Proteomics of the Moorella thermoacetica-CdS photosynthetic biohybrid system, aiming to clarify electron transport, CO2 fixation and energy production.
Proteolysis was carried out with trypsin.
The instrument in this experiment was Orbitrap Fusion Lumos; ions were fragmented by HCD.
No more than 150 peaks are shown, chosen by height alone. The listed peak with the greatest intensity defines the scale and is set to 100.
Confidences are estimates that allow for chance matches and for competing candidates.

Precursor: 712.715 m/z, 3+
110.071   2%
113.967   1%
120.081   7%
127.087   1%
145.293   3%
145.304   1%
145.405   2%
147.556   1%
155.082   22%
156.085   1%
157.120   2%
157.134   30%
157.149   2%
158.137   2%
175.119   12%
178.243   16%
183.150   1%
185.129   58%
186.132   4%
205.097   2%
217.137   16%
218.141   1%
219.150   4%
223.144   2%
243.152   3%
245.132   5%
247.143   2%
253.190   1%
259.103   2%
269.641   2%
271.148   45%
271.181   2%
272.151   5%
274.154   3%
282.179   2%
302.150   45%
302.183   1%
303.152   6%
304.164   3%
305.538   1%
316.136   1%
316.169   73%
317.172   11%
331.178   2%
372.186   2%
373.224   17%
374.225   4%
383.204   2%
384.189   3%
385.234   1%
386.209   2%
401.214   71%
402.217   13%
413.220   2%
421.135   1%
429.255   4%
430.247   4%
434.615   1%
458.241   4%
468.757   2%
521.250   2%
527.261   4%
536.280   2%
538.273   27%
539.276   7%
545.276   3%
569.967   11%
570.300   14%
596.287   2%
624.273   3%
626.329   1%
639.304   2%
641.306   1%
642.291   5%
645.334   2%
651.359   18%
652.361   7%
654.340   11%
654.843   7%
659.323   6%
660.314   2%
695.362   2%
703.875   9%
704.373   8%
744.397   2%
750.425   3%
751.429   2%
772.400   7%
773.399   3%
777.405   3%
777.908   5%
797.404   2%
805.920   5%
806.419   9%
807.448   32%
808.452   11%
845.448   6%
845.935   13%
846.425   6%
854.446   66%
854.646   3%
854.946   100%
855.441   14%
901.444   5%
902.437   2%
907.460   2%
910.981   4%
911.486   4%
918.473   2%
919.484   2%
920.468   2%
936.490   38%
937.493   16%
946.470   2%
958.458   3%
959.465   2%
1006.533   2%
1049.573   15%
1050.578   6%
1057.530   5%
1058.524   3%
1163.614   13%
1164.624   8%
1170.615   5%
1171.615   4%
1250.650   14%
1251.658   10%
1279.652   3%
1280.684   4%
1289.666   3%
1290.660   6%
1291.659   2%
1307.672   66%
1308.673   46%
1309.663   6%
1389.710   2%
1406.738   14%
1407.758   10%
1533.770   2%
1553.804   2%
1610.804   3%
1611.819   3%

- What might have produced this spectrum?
  ALMIPGFVGSNIEGVLHPER - secure

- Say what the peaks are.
  y1 = 175.119; y2 = 304.164; y3 = 401.214; y4 = 538.273; y4++ = 269.641; y5 = 651.359; y6 = 750.425; y7 = 807.448; y8 = 936.490; y9 = 1049.573; y10 = 1163.614; y11 = 1250.650; y12 = 1307.672; y12++ = 654.340; y13 = 1406.738; y13++ = 703.875; y14 = 1553.804; y14++ = 777.405; y15++ = 805.920; y16++ = 854.446; y17++ = 910.981; b2 = 185.129; b3 = 316.169; b4 = 429.255; y3-H2O = 383.204; y3-NH3 = 384.189; y4-NH3 = 521.250; y8-H2O = 918.473; y12-H2O = 1289.666; y12-NH3 = 1290.660; y12-H2O++ = 645.334; y13-NH3 = 1389.710; y13-NH3++ = 695.362; y15-NH3++ = 797.404; y16-H2O++ = 845.448; y16-NH3++ = 845.935; a2 = 157.134; int PG-CO = 127.087; int PG = 155.082; int GF = 205.097; int LM-CO = 217.137; int FV-CO = 219.150; int LM = 245.132; int FV = 247.143; int GSN = 259.103; int PGF = 302.150; int GSNI = 372.186; int PGFVG = 458.241; int PGFVGS = 545.276; imm. H = 110.071; imm. F = 120.081; int PG 13C = 156.085; a2 13C = 158.137; b2 13C = 186.132; int LM-CO 13C = 218.141; int PGF 13C = 303.152; b3 13C = 317.172; y3 13C = 402.217; y4 13C = 539.276; y5 13C = 652.361; y12++ 13C = 654.843; y13++ 13C = 704.373; y6 13C = 751.429; y14++ 13C = 777.908; y15++ 13C = 806.419; y7 13C = 808.452; y16++ 13C = 854.946; y16++ 13C2 = 855.441; y17++ 13C = 911.486; y8-H2O 13C = 919.484; y8 13C = 937.493; y9 13C = 1050.578; y10 13C = 1164.624; y11 13C = 1251.658; y12-NH3 13C = 1291.659; y12 13C = 1308.673

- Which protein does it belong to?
  Glutamate synthase (NADPH) GltB2 subunit (Moth_1179, Q2RJ96), residues 415 to 434 (not unique: other genes encoding it, 3).

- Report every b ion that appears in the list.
  b2, b3 and b4.

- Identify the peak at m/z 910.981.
  The signal at m/z 910.981 corresponds to y17++, namely the last 17 residues (IPGFVGSNIEGVLHPER), charge 2+.

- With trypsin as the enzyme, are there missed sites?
  No missed sites.